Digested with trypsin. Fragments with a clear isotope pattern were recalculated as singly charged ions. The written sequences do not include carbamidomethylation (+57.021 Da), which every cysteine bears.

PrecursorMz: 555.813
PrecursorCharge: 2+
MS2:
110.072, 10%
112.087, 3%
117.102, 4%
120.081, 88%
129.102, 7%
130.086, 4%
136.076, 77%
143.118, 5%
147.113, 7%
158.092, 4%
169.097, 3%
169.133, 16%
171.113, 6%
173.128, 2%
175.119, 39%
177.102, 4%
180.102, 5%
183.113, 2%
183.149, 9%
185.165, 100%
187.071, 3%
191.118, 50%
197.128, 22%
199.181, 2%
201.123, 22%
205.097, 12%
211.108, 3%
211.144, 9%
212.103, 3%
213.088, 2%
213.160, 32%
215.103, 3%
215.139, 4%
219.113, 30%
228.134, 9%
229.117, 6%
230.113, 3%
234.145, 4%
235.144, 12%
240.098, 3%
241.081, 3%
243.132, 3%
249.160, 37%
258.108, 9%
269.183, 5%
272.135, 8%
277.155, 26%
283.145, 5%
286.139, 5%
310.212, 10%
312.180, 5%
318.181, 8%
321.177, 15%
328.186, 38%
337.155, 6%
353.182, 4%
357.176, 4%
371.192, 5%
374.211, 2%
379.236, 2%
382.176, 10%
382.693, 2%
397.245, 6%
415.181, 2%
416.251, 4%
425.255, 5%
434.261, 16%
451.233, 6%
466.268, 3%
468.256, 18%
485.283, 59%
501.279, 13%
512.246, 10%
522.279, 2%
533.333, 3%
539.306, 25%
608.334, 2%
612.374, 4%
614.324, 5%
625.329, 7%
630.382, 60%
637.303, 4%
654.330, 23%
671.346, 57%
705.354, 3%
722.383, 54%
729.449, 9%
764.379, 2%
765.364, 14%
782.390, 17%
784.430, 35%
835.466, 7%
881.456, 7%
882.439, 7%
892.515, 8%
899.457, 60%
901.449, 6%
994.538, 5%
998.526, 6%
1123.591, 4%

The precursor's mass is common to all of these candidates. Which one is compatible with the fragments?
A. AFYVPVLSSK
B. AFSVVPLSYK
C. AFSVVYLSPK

A fits best. The matched b and y ions number 10 for A, 3 for B and 3 for C.

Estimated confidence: almost certain
Annotation: immonium F = 120.081, immonium Y = 136.076, y6 = 630.382, a2 = 191.118, b2 = 219.113, y4 = 434.261, y3 = 321.177, int PVL = 310.212, b3 = 382.176, y7 = 729.449, y8 = 892.515, y1-H2O = 129.102, y1 = 147.113, int PVLS = 397.245, y2 = 234.145, y6-H2O = 612.374, y1-NH3 = 130.086, y4-H2O = 416.251, y5 = 533.333